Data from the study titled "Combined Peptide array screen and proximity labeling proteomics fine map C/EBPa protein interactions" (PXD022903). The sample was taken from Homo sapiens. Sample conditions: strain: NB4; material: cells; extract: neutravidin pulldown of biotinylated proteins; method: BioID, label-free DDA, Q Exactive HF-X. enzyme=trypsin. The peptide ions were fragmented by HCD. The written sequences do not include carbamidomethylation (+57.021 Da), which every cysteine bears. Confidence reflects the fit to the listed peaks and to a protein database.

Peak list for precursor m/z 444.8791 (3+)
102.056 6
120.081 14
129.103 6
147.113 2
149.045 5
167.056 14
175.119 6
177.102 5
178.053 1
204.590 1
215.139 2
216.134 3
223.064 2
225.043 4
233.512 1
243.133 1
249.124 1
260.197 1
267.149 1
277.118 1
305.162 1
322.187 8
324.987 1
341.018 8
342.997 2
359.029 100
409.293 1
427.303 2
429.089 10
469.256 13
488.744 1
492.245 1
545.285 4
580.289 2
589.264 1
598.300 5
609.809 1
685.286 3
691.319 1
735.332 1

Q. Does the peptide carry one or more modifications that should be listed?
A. Nope.

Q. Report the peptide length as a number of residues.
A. Residue count: 10.

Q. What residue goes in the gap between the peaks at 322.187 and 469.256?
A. The two peaks differ by 147.069; this matches phenylalanine (F), residue mass 147.068.

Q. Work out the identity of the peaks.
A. 175.119 is y1 +R, 322.187 is y2 +F, 469.256 is y3 +F, 598.300 is y4 +E, 216.134 is b2 +SK, 492.245 is b4 +FE, 735.332 is b6 +NE, 305.162 is y2-NH3, 580.289 is y4-H2O, 589.264 is b5-NH3, 102.056 is imm. E, 120.081 is imm. F

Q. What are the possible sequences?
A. {"SKFENEEFFR": 0.99}

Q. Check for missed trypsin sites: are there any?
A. Missed cleavages: 1; C-terminal to K2.